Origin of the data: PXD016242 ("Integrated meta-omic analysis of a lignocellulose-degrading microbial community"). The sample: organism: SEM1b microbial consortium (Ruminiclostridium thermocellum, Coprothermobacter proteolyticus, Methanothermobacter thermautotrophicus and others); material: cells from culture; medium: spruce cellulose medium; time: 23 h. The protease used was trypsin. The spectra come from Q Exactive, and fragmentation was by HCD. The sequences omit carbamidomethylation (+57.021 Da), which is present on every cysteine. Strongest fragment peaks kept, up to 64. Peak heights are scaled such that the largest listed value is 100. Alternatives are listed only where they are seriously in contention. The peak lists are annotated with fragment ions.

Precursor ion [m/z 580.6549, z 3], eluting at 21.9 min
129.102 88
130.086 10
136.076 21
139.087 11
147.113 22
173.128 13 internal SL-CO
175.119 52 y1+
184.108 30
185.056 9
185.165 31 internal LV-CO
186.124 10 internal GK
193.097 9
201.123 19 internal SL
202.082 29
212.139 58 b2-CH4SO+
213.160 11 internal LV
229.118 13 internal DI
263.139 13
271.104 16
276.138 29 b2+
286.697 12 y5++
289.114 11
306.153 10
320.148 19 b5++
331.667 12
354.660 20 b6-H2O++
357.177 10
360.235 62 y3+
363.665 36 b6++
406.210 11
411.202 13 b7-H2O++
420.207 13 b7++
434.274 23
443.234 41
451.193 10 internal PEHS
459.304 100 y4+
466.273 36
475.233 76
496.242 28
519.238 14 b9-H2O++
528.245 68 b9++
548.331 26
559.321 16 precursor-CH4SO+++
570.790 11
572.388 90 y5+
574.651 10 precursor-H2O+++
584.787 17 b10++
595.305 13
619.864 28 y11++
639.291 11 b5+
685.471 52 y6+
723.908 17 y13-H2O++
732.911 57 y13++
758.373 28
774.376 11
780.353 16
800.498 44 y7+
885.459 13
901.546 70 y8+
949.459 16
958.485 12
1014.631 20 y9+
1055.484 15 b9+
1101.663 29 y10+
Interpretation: M[Oxidation]KPEHSLTDILVGKR
Reliability: secure
Precursor error: +1.7 ppm
Share of listed intensity explained: 62%
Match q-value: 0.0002
Species: Acetivibrio thermocellus